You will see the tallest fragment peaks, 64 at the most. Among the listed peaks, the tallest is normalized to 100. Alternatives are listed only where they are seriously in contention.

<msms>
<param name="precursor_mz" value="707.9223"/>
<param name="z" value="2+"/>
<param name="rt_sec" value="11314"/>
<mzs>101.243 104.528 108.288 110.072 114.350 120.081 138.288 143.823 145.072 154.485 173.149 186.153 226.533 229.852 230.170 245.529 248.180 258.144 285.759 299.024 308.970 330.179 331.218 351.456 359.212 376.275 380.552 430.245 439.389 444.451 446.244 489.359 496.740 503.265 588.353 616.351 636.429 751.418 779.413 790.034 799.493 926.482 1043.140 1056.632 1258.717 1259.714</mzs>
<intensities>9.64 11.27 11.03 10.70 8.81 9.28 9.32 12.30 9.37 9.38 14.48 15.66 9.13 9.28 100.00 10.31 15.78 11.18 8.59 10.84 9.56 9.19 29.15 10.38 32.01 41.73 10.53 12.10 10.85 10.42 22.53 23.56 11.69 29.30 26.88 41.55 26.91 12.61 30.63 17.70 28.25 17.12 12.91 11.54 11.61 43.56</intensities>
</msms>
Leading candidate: (tmt)-ESGLYFLK(tmt) (99%)
Modifications: a TMT 6/10/11-plex tag on the N-terminus and a TMT 6/10/11-plex tag on K8
Elemental formula: C62[13C]8H109N11[15N]2O17
Calculated monoisotopic mass: 1413.8273 Da
Precursor mass error: +1.9 ppm
Matched intensity: 58%
Protein match: Fibrinogen gamma chain (FGG, A0A5F9CEA5)
Organism: Oryctolagus cuniculus
Observed mass: 1413.830 Da
Order taken from the database: none
Fragment assignments: 376.28 is y1, 489.36 is y2, 636.43 is y3, 799.49 is y4, 1056.63 is y7, 359.21 is b1, 446.24 is b2, 503.27 is b3, 616.35 is b4, 779.41 is b5, 926.48 is b6, 331.22 is a1, 588.35 is a4, 751.42 is a5, 258.14 is int(SGL), 120.08 is immonium F, 230.17 is whole tag

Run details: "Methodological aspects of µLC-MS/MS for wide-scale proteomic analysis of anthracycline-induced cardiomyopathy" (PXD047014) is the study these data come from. Species: Oryctolagus cuniculus. Sample conditions: strain: New Zealand White; material: left ventricular myocardium; tmt channels: daunorubicin-treated and saline control, 3 animals each. Protease used: trypsin. Acquisition details: instrument Q Exactive, fragmentation HCD.